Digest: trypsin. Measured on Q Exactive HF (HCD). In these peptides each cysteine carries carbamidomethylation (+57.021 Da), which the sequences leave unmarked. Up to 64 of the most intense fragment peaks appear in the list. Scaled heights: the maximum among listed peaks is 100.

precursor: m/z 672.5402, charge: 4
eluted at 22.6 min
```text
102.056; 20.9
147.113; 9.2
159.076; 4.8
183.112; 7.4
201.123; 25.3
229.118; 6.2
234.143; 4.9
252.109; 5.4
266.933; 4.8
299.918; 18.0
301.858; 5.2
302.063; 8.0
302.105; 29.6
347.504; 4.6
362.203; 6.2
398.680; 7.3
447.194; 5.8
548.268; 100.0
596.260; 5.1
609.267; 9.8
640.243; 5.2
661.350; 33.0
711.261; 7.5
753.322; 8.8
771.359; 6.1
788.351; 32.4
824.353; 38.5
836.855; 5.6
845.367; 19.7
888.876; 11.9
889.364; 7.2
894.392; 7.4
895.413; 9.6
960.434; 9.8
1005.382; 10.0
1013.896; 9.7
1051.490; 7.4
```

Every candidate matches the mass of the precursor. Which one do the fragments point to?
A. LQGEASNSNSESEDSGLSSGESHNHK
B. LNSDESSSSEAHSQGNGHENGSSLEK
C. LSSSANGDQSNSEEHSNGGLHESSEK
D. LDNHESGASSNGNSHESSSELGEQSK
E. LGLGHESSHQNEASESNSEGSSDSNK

Result: D, LDNHESGASSNGNSHESSSELGEQSK.

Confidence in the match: very strong
Annotation:
102.056 → immonium E
147.113 → y1
159.076 → int AS
201.123 → a2
229.118 → b2
234.143 → y2
252.109 → int NH
362.203 → y3
447.194 → b9-18(2+)
548.268 → y5
609.267 → b5
661.350 → y6
753.322 → b7
788.351 → y15(2+)
824.353 → b8
836.855 → y16-17(2+)
845.367 → y16(2+)
888.876 → y17(2+)
1005.382 → b20-17(2+)
1013.896 → b20(2+)
1051.490 → y10